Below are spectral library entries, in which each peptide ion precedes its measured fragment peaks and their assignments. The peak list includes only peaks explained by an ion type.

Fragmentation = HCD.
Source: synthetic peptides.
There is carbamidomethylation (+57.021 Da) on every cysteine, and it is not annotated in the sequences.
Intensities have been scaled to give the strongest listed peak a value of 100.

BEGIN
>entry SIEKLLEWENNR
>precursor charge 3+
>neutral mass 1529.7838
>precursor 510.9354
idx m/e I(rel) assignment
1 159.092 24 imm W
2 173.128 100 a2
3 201.123 25 b2
4 215.139 10 IE-CO internal
5 243.134 5 IE internal
6 351.154 14 y5-NH3^2
7 359.667 10 y5^2
8 371.228 9 IEK internal
9 403.205 35 y3
10 484.313 8 IEKL internal
11 514.237 5 y4-H2O
12 532.248 51 y4
13 571.344 9 b5
14 601.319 11 y9^2
15 656.835 32 y10-H2O^2
16 665.841 80 y10^2
17 684.435 6 b6
18 718.327 43 y5
19 813.471 18 b7
20 847.370 17 y6
21 960.455 11 y7
22 1073.536 9 y8
END
Probability correct: 99%